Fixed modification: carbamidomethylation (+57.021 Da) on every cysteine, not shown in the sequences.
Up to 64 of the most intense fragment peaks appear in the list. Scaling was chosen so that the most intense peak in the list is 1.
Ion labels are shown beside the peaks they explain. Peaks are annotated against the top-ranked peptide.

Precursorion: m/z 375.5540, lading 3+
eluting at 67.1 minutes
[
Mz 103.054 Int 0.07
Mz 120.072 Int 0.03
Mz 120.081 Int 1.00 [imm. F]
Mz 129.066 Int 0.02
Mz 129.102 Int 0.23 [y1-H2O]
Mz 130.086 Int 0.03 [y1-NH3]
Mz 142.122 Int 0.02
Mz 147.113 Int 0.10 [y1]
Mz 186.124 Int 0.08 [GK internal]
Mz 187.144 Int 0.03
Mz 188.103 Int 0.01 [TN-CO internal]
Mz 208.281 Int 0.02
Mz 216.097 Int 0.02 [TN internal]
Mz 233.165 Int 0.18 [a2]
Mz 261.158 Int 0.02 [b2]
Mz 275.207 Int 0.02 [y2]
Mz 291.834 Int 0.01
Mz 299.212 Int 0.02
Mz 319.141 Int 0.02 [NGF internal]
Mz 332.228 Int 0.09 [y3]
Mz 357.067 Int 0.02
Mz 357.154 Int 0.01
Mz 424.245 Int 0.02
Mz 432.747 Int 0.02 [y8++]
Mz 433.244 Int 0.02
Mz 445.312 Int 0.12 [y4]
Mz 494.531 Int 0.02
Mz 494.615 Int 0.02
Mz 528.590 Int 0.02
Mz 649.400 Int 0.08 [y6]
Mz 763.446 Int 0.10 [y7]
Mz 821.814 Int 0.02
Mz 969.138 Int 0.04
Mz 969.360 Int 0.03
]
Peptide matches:
#1 FLTNGFLGKK (0.99)
Elemental formula: C54H85N13O13; Species: Homo sapiens; Residues the ladder does not order: F1-L2, G5-F6

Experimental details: Organism: Homo sapiens. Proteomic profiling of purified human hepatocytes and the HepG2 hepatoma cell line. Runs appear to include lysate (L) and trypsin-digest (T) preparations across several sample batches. Proteins were cut into peptides with trypsin. The fragmentation method was HCD.